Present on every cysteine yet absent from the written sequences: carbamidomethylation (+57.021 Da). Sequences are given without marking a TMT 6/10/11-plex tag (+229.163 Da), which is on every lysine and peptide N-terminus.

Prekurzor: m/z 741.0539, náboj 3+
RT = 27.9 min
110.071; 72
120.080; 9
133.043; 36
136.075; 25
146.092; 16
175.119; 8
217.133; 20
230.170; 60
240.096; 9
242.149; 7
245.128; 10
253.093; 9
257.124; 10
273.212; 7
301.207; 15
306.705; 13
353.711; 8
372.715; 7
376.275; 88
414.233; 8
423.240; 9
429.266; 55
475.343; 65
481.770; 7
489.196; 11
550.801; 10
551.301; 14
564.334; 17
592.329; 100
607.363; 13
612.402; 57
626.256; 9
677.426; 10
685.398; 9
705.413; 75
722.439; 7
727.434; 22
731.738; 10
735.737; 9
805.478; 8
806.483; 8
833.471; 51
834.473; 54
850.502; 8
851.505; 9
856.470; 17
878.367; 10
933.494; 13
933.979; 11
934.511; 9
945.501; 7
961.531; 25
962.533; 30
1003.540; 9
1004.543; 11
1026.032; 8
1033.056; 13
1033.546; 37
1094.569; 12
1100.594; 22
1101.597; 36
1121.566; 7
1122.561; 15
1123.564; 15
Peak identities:
* 376.275 = y1+ +K
* 475.343 = y2+ +V
* 612.402 = y3+ +H
* 306.705 = y3++
* 727.434 = y4+ +D
* 856.470 = y5+ +E
* 1003.540 = y6+ +F
* 1100.594 = y7+ +P
* 550.801 = y7++
* 301.207 = b1+ +A
* 429.266 = b2+ +Q
* 592.329 = b3+ +Y
* 705.413 = b4+ +L
* 833.471 = b5+ +Q
* 961.531 = b6+ +Q
* 1121.566 = b7+ +C
* 273.212 = a1+
* 564.334 = a3+
* 805.478 = a5+
* 217.133 = internal PF-CO
* 242.149 = internal LQ
* 245.128 = internal PF
* 253.093 = internal DH
* 257.124 = internal QQ
* 489.196 = internal PFED
* 626.256 = internal PFEDH
* 110.071 = immonium H
* 120.080 = immonium F
* 133.043 = immonium C(cam)
* 136.075 = immonium Y
* 230.170 = whole tag
* 551.301 = y7++ 13C
* 834.473 = b5+ 13C
* 962.533 = b6+ 13C
* 1004.543 = y6+ 13C
Plausible peptides:
- AQYLQQCPFEDHVK - 99%
Modifications: only the fixed ones
Matched intensity: 75%
Bonds covered: 13 of 13
Organism: Homo sapiens
Observed mass: 2220.140 Da
Specificity: one end was not made by the enzyme
Stretches of unproven order: none

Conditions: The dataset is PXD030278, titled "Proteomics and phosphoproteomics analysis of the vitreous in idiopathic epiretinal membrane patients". Organism: Homo sapiens. Digested with trypsin. Tandem mass spectra were obtained on Orbitrap Exploris 480 by means of HCD fragmentation.